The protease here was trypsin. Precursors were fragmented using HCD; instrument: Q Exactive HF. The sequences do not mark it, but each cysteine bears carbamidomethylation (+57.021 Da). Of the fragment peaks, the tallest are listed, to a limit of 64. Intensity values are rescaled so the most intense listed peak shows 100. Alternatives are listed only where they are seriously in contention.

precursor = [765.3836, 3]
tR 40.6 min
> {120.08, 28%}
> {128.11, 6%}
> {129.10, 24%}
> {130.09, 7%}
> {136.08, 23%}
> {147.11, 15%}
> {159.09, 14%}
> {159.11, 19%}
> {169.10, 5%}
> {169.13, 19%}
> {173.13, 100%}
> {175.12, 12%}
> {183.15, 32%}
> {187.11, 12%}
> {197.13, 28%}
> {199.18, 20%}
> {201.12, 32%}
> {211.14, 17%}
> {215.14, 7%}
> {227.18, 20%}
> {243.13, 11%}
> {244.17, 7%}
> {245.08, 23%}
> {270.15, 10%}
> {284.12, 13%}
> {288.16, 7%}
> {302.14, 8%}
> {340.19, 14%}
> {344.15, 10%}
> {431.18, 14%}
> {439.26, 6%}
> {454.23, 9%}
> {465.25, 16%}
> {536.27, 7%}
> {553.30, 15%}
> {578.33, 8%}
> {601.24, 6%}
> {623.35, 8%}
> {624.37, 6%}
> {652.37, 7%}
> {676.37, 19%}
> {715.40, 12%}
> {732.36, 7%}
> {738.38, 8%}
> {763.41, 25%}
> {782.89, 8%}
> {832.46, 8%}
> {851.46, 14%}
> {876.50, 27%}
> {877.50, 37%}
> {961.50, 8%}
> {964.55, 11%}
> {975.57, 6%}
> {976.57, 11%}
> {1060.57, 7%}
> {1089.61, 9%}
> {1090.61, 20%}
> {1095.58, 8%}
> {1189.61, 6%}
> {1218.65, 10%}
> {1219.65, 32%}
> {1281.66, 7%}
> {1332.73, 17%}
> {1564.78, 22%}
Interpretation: TVSVDEVPADWMILDNKFSK [almost certain]
Modifications: none; Molecular formula: C103H160N24O33S; Mass error: -0.5 ppm; Explained intensity: 38%; Order not shown by the fragments: T1-V2, V4-V7, P8-D10, N16-S19
Annotation:
120.08 imm F
129.10 y1-H2O
130.09 y1-NH3
147.11 y1
159.09 imm W
173.13 a2
201.12 b2
270.15 b3-H2O
284.12 internal PAD
288.16 b3
302.14 internal SVD
344.15 internal VDE
431.18 internal SVDE
623.35 y5
738.38 y6
782.89 y13^2+
851.46 y7
964.55 y8
1095.58 y9
1281.66 y10
1564.78 y13
Apparently also in the isolation window: VPIENVLGQIGGGFK, 2+, precursor 764.43. Ions: b2 197.13, y5 465.25, b5 553.30, y6 578.33, b6 652.37, y8 763.41, y9 876.50, y10 975.57, y11 1089.61, y12 1218.65